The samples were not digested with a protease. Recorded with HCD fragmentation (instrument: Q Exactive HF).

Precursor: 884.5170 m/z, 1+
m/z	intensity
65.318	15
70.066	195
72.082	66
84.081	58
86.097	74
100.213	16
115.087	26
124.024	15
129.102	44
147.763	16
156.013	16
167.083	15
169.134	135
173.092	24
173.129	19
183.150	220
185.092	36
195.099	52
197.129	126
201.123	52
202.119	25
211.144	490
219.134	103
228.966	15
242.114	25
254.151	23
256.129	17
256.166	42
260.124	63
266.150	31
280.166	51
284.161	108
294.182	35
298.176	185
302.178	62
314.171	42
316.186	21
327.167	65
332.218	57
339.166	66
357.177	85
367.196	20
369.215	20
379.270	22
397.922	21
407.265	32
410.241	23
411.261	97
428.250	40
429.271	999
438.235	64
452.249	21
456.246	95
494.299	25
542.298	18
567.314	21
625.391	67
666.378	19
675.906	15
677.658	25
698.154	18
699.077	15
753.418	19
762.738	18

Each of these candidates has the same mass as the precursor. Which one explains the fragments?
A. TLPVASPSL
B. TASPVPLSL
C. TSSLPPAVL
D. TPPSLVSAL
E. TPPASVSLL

Best fit: B
b and y ion matches: 5 for A, 10 for B, 1 for C, 1 for D and 3 for E.

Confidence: confident, 99%
Peak assignments: 70.07 = Imm-P, 72.08 = Imm-V, 86.10 = Imm-L/I, 167.08 = internal SP-H2O, 169.13 = internal PV-CO, 173.09 = b2, 183.15 = internal PL-CO, 185.09 = internal SP, 197.13 = internal PV, 201.12 = y2-H2O, 211.14 = internal PL, 219.13 = y2, 256.13 = internal ASP, 260.12 = b3, 266.15 = internal SPV-H2O, 280.17 = internal PLS-H2O, 284.16 = internal SPV, 294.18 = internal PVP, 298.18 = internal PLS, 332.22 = y3, 339.17 = b4-H2O, 357.18 = b4, 407.27 = internal PVPL, 411.26 = y4-H2O, 428.25 = a5, 429.27 = y4, 438.24 = b5-H2O, 456.25 = b5, 494.30 = internal PVPLS, 625.39 = y6, 666.38 = b7, 753.42 = b8